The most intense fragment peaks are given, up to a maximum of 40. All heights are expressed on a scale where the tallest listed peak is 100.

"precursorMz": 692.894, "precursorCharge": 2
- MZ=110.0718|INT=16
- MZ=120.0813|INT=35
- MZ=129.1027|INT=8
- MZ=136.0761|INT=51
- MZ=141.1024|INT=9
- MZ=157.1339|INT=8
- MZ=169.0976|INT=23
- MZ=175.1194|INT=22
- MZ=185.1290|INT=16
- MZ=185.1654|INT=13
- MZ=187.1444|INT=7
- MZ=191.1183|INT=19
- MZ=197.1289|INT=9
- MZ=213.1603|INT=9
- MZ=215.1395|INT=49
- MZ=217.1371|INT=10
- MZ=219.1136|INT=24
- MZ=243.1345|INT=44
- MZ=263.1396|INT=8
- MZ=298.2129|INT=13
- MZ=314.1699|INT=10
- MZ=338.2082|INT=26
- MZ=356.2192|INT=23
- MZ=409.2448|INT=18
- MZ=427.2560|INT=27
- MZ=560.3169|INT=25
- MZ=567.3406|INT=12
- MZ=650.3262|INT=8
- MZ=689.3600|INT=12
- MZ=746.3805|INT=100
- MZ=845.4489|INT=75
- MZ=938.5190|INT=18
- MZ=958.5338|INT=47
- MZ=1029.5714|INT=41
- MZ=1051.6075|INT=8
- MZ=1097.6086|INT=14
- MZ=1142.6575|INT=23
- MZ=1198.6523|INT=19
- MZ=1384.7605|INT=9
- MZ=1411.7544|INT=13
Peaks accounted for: 175.1194 y(1), 560.3169 y(5), 689.3600 y(6), 746.3805 y(7), 845.4489 y(8), 958.5338 y(9), 1029.5714 y(10), 1142.6575 y(11), 243.1345 b(2), 356.2192 b(3), 427.2560 b(4), 338.2082 b(3)-H2O, 409.2448 b(4)-H2O, 215.1395 a(2), 157.1339 int LA-CO, 185.1290 int LA, 185.1654 int LV-CO, 213.1603 int LV, 298.2129 int ILA
Possible peptides: {"EILALVGEGLTNR": 0.99}
Modifications: none | Molecular formula: C60H105N17O20 | Monoisotopic mass: 1383.7722 Da | Bonds covered: 8 of 12 | Protein: Transcriptional regulatory protein DevR (DosR) (devR6, A0ABY3ZCD7)

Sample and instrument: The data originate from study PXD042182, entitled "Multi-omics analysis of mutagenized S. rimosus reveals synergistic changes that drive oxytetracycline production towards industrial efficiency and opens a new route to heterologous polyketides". The sample is from Streptomyces rimosus subsp. rimosus. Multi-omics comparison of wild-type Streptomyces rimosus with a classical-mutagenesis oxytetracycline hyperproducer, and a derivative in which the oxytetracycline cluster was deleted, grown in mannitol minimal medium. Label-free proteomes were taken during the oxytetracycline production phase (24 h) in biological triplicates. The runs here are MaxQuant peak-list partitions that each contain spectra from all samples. The sample: material: cells. Enzymatic digestion was performed using trypsin. For these measurements the instrument was Q Exactive HF. Multiply charged fragments may be listed at their singly charged m/z, since the data were charge-deconvoluted.